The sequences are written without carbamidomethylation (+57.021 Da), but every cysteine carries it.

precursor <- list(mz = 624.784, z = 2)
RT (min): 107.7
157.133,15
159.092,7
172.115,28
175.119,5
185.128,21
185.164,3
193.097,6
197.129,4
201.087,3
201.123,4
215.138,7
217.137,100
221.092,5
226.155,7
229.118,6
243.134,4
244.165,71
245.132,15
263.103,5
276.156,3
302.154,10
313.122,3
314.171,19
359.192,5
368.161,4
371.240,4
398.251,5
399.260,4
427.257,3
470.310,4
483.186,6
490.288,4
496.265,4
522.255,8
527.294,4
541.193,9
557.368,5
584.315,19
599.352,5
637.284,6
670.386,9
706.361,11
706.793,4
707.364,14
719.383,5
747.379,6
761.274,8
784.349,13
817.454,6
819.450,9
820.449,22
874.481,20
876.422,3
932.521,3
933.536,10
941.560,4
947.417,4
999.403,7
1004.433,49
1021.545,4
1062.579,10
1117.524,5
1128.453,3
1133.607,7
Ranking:
1. MIGYFDYDPK, probability 99%
PTMs: none
Chemical formula: C59H81N11O17S
Matched intensity: 48%
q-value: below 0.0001
Organism: Aquifex aeolicus
Residues the ladder does not order: P9-K10
Annotated peaks:
193.10 → int(GY-CO)
217.14 → a2
221.09 → int(GY)
226.16 → y2-H2O
244.17 → y2
245.13 → b2
263.10 → int(FD)
302.15 → b3
359.19 → y3
368.16 → int(GYF)
483.19 → int(GYFD)
522.26 → y4
541.19 → int(FDYD)
637.28 → y5
784.35 → y6
947.42 → y7
1004.43 → y8
1117.52 → y9
Likely also present: LAEILSETLEK (2+, m/z 623.35): b2 185.13, y2 276.16, b3 314.17, b4 427.26, y4 490.29, y6 706.36, y7 819.45

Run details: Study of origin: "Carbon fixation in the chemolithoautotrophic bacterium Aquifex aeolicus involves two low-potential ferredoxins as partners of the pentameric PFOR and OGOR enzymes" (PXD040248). The sample derives from Aquifex aeolicus. Conditions of this sample: strain: VF5; material: cells; medium: SME mineral medium with thiosulfate under H2/CO2; time: late exponential phase; extract: total protein extract (5% SDS), S-Trap digestion. Digestion enzyme: trypsin. Measured on Q Exactive (HCD).